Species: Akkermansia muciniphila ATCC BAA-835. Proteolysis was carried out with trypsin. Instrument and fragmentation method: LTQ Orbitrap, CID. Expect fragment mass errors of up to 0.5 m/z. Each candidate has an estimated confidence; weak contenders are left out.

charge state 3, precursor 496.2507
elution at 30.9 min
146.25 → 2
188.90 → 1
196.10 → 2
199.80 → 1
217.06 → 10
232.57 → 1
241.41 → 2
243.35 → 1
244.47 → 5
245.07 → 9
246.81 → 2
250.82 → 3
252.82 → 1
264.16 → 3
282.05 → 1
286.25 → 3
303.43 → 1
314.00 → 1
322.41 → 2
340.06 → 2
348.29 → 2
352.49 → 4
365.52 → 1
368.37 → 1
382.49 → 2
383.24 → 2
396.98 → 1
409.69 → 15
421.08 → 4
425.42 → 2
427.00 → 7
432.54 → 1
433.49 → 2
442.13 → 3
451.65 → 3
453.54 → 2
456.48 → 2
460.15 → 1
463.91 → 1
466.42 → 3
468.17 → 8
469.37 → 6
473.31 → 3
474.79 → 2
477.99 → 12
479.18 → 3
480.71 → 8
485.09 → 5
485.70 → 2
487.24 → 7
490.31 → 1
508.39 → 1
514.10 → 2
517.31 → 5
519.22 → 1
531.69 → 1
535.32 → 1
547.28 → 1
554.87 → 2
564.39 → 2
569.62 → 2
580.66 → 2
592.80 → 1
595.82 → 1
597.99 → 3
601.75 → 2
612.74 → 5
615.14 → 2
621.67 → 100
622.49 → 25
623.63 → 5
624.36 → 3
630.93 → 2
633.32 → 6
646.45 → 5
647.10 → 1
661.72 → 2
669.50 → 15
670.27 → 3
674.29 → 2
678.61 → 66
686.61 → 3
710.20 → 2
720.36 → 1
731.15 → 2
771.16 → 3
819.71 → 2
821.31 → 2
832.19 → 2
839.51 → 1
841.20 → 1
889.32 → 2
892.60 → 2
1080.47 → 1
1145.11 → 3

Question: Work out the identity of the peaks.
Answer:
  217.06 a2+
  245.07 b2+
  421.08 b7++
  517.31 y5+
  621.67 y11++
  646.45 y6+
  669.50 y12-H2O++
  678.61 y12++
  889.32 y8+

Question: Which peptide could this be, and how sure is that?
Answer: MLSEHGWESAVLK (99%)